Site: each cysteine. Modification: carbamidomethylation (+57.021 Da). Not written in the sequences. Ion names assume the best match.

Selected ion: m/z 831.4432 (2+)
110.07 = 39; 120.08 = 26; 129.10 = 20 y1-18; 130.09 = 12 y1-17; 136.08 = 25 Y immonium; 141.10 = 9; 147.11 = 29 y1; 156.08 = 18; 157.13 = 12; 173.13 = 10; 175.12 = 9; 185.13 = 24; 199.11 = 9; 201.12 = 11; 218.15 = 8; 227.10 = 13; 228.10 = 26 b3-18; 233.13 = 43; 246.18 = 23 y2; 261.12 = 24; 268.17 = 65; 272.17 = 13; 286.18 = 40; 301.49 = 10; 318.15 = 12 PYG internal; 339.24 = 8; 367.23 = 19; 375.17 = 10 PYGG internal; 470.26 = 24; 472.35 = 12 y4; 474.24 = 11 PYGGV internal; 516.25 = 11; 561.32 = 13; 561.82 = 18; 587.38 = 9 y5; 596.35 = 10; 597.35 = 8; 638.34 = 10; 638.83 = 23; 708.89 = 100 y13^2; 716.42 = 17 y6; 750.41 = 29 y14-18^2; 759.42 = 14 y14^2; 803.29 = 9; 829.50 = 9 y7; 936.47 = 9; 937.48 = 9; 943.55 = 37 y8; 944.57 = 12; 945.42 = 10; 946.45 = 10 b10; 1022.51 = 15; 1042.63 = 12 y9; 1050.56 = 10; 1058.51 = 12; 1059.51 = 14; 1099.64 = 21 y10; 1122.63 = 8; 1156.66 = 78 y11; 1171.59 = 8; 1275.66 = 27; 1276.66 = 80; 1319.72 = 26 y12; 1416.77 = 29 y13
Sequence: GSTPYGGVNLEDLIVK - very high
Modifications: none
Formula: C74H120N18O25
Theoretical neutral mass: 1660.8672 Da
Precursor mass error: +2.8 ppm
Share of listed intensity explained: 43%
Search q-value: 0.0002
Taxon: Gallus gallus
Measured neutral mass: 1660.872 Da

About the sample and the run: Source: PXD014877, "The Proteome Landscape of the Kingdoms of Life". Conditions of this sample: organism: Gallus gallus; fraction: high-pH fraction 7. The protease here was trypsin. Fragmentation was carried out by HCD, with Q Exactive as the instrument.